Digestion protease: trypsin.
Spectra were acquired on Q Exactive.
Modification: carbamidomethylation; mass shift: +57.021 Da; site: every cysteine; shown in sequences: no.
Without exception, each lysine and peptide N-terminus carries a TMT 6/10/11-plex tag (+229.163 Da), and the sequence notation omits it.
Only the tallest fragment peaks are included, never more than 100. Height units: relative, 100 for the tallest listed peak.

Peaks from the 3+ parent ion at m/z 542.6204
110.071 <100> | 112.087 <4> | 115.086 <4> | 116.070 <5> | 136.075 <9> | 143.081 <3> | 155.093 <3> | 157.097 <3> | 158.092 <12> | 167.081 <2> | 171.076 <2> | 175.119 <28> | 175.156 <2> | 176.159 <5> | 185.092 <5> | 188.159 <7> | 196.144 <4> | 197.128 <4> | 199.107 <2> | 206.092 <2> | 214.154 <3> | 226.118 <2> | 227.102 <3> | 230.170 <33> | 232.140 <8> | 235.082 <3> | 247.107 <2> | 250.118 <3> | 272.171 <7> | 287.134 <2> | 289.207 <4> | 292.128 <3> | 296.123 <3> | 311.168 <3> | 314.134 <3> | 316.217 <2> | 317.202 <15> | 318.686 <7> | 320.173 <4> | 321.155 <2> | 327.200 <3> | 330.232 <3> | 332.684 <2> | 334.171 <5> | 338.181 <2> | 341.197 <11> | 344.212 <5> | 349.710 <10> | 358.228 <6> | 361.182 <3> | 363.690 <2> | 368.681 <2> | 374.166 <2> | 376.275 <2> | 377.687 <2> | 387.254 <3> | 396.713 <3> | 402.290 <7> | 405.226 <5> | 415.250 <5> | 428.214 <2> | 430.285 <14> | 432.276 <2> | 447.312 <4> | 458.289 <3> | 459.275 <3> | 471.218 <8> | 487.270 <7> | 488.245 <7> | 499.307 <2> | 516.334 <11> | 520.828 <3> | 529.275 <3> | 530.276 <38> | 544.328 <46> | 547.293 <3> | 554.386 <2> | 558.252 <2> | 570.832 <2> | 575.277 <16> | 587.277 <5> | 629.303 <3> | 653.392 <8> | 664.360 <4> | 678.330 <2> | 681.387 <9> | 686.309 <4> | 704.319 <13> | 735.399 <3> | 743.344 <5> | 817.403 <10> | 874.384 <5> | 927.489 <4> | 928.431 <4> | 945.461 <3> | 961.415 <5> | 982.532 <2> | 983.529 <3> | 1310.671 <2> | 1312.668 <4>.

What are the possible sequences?
SINHQIESPSER
Est. probability: 99%

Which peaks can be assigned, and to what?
{"110.071": "imm(H)", "112.087": "imm(R-NH3)", "157.097": "internal SP-CO", "158.092": "y1-NH3", "167.081": "internal SP-H2O", "175.119": "y1", "185.092": "internal SP", "230.170": "tag ion", "287.134": "y2-NH3", "289.207": "a1", "296.123": "internal ESP-H2O", "314.134": "internal ESP", "317.202": "b1", "332.684": "b4-NH3²⁺", "341.197": "b4²⁺", "374.166": "y3-NH3", "396.713": "b5-NH3²⁺", "402.290": "a2", "405.226": "b5²⁺", "430.285": "b2", "471.218": "y4-NH3", "488.245": "y4", "516.334": "a3", "544.328": "b3", "558.252": "y5-NH3", "575.277": "y5", "653.392": "a4", "664.360": "b4-NH3", "681.387": "b4", "686.309": "y6-H2O", "704.319": "y6", "817.403": "y7", "928.431": "y8-NH3", "945.461": "y8"}

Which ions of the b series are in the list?
b1, b2, b3, b4 and b5.

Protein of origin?
LIM and calponin homology domains-containing protein 1 (LIMCH1, Q9UPQ0), residues 966 to 977.

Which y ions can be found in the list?
y1, y4, y5, y6, y7 and y8.